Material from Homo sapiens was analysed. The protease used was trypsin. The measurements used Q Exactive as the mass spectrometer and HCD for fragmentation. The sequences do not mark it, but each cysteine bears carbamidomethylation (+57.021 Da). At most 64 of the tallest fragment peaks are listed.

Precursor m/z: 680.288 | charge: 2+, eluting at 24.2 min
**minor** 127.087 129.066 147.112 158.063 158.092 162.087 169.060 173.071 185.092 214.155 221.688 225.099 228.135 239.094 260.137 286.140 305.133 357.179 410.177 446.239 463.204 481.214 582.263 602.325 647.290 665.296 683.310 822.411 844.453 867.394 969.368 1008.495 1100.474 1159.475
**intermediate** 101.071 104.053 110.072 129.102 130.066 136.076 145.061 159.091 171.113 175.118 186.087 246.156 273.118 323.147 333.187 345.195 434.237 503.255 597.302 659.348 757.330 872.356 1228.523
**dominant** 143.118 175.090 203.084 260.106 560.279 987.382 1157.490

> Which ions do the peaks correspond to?
175.118 = y1 | 246.156 = y2 | 333.187 = y3 | 434.237 = y4 | 597.302 = y5 | 757.330 = y6 | 872.356 = y7 | 987.382 = y8 | 1100.474 = y9 | 1157.490 = y10 | 1228.523 = y11 | 203.084 = b2 | 260.106 = b3 | 158.092 = y1-NH3 | 969.368 = y8-H2O | 175.090 = a2 | 101.071 = int. AG-CO | 129.066 = int. AG | 143.118 = int. GI-CO | 171.113 = int. GI | 286.140 = int. GID | 357.179 = int. AGID | 104.053 = imm M | 136.076 = imm Y

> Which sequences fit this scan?
1) MAGIDDCYTSAR | 0.99

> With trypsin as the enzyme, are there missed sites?
Count: 0.

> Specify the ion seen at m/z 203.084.
Ion b2 is the peak at m/z 203.084: the first 2 residues (MA), charge 1+.

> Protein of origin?
Small ribosomal subunit protein uS5 (RPS2, P15880), residues 216 to 227.